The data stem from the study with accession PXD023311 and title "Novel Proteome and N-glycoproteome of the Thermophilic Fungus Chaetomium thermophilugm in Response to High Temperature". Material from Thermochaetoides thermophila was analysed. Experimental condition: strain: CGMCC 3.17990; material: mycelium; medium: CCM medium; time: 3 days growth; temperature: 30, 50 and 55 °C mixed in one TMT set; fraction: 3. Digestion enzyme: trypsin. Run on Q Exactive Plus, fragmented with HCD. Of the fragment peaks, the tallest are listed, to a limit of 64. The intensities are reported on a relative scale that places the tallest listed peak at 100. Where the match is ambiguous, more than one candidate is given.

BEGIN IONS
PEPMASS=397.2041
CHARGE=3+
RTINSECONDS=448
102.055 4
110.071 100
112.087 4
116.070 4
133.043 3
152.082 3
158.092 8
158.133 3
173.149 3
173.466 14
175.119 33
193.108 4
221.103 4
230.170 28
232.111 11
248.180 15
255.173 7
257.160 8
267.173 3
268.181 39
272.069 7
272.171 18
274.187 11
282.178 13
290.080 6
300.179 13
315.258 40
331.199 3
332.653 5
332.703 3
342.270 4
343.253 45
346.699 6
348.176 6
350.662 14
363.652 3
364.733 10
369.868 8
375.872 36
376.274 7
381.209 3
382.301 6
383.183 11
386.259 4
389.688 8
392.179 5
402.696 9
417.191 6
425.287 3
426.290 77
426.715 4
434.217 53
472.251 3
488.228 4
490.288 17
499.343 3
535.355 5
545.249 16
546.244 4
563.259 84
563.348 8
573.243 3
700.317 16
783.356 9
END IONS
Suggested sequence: (tmt)-IM(ox)HEC(cam)VR
Certainty: 0.99
Chemical formula: C46[13C]4H85N14[15N]O14S2 | Monoisotopic mass: 1188.5946 Da | Precursor mass error: -3.5 ppm | Explained intensity: 69% | Bonds covered: 6 of 6 | Protein: MIF4G domain-containing protein (CTHT_0071550, G0SFP0) | Order not shown by the fragments: none
Fragment annotation: imm E = 102.055 | imm H = 110.071 | imm R-NH3 = 112.087 | imm C(cam) = 133.043 | y1-NH3 = 158.092 | y1 = 175.119 | whole tag = 230.170 | y2-NH3 = 257.160 | int(EC(cam)-H2O) = 272.069 | y2 = 274.187 | int(EC(cam)) = 290.080 | a1 = 315.258 | b1 = 343.253 | y5²⁺ = 350.662 | precursor-CH4SO³⁺ = 375.872 | y3-NH3 = 417.191 | b2-CH4SO = 426.290 | y3 = 434.217 | b2 = 490.288 | y4-H2O = 545.249 | y4 = 563.259 | b3-CH4SO = 563.348 | y5 = 700.317 | y6-CH4SO = 783.356